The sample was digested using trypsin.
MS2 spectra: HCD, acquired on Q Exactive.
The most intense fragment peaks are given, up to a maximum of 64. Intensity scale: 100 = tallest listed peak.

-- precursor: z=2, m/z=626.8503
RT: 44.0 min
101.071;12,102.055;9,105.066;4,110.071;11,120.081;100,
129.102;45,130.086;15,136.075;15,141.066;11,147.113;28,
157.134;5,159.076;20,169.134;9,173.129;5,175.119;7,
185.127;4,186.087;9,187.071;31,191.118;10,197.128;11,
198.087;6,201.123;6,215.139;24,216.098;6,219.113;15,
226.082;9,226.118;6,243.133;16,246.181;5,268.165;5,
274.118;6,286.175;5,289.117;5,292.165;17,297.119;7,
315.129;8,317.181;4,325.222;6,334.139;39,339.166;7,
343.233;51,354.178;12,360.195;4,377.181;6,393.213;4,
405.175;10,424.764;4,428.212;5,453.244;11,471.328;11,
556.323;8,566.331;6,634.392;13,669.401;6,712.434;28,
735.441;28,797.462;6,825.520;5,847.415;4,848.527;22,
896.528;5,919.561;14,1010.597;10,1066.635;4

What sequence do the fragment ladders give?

Since the precursor at m/z 626.8503 has charge 2+, its neutral mass is 1251.686 Da.

Stepping through the y ions from the C-terminus, beginning from water plus a proton (19.018):
y1 147.113: +128.095 = K
y2 246.181: +99.068 = V
y3 343.233: +97.052 = P
y4 471.328: +128.095 = K
y5 634.392: +163.064 = Y
y6 735.441: +101.049 = T
y7 848.527: +113.086 = L/I
y8 919.561: +71.034 = A
y9 1066.635: +147.074 = F
Last y -> MH+ (whole peptide): 186.06 = perhaps A + D, or E + G (order unknown)

Take a proton (1.007) as the start and read the b series from the N-terminus:
b ion 187.071: +186.064 = perhaps W, or A + D, or E + G (order unknown)
b ion 334.139: +147.068 = F
b ion 405.175: +71.036 = A

Combined: [186.064]FALTYKPVK. These steps give only the mass of each gap. Leu and Ile weigh the same, so both are written L.

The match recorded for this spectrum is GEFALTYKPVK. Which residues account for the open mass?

Gap 186.064 -> GE (186.064)
Whole peptide: calculated 1251.686 Da, measured 1251.686.

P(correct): 0.99
Fragment assignments:
  120.081 immonium F
  343.233 y3
  129.102 y1-18
  334.139 b3
  187.071 b2
  735.441 y6
  147.113 y1
  215.139 int LT
  848.527 y7
  159.076 a2
  292.165 int YK
  130.086 y1-17
  136.075 immonium Y
  219.113 int FA
  919.561 y8
  634.392 y5
  471.328 y4
  197.128 int PV
  191.118 int FA-28
  405.175 b4
  169.134 int PV-28
  102.055 immonium E
  325.222 y3-18
  377.181 a4
  157.134 int AL-28
  286.175 int ALT
  246.181 y2
  268.165 int ALT-18
  185.127 int AL
  1066.635 y9
  393.213 int TYK
  424.764 y7^2